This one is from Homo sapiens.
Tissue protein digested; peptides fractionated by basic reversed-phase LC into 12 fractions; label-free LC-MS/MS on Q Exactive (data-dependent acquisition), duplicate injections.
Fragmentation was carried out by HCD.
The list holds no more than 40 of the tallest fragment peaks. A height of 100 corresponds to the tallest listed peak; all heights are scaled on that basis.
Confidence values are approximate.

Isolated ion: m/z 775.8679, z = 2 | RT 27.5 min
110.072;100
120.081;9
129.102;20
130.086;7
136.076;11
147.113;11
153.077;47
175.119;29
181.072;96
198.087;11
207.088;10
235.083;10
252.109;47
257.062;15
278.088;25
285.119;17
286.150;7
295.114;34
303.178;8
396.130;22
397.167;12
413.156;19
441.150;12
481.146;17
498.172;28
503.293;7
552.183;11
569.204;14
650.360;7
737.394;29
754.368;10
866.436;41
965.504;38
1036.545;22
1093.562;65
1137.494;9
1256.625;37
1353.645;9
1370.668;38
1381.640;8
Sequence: (+43.01)-HNYGAVESFTVQR (very high)
Formula: C67H99N21O22
Bonds covered: 11 of 12
Order not shown by the fragments: T10-V11
Peaks accounted for: 110.072 = imm. H | 120.081 = imm. F | 136.076 = imm. Y | 153.077 = a1 | 175.119 = y1 | 181.072 = b1 | 278.088 = b2-NH3 | 286.150 = y2-NH3 | 295.114 = b2 | 303.178 = y2 | 441.150 = b3-NH3 | 498.172 = b4-NH3 | 503.293 = y4 | 569.204 = b5-NH3 | 650.360 = y5 | 737.394 = y6 | 866.436 = y7 | 965.504 = y8 | 1036.545 = y9 | 1093.562 = y10 | 1256.625 = y11 | 1353.645 = y12-NH3 | 1370.668 = y12